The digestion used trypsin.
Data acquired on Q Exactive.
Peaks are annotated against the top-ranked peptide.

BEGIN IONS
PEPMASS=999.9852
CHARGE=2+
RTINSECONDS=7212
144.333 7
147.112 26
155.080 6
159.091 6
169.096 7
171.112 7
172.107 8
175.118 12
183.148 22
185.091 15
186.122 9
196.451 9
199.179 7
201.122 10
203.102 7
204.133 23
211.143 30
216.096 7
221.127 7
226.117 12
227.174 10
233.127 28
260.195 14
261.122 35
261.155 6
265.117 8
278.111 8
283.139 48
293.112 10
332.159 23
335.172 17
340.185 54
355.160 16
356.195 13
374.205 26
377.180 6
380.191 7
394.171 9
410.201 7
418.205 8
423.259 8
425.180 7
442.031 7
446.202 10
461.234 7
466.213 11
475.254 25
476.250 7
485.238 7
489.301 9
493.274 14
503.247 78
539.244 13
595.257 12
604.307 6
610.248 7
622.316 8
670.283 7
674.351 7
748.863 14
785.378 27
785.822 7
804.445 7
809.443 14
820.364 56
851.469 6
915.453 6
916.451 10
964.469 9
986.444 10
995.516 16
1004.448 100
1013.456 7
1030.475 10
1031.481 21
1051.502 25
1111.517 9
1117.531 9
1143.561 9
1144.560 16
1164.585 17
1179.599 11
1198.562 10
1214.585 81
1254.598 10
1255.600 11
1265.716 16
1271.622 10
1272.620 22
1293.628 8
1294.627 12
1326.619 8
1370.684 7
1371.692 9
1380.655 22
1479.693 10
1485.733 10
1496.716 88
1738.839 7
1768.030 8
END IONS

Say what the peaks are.
y1 +K 147.112, y2 +G 204.133, y3 +M 335.172, y4 +M 466.213, y5 +E 595.257, y7 +PQ 820.364, y9 +PS 1004.448, y10 +L 1117.531, y11 +P 1214.585, y14 +PGQ 1496.716, y14++ 748.863, y16 +LE 1738.839, b2 +YP 261.122, b3 +L 374.205, b4 +E 503.247, b7 +PGQ 785.378, b9 +PL 995.516, b11 +PS 1179.599, y2-H2O 186.122, y9-H2O 986.444, y14-NH3 1479.693, b3-H2O 356.195, b4-H2O 485.238, a2 233.127, a4 475.254, internal PG 155.080, internal PL-CO 183.148, internal PS 185.091, internal PL 211.143, internal QP 226.117, internal PGQ 283.139, internal PLE 340.185, internal PQE 355.160, internal PGQP 380.191, internal PSPQ 410.201, internal PGQPL 493.274, internal PSPQE 539.244, internal PLEPGQ 622.316, internal PSPQEM 670.283

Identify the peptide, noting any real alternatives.
YPLEPGQPLPSPQEMMGK [0.99]

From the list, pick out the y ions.
y1, y2, y3, y4, y5, y7, y9, y10, y11, y14 and y16.

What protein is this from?
1-phosphatidylinositol 4,5-bisphosphate phosphodiesterase (PLCB3, A0A671Z1H4), residues 455 to 472.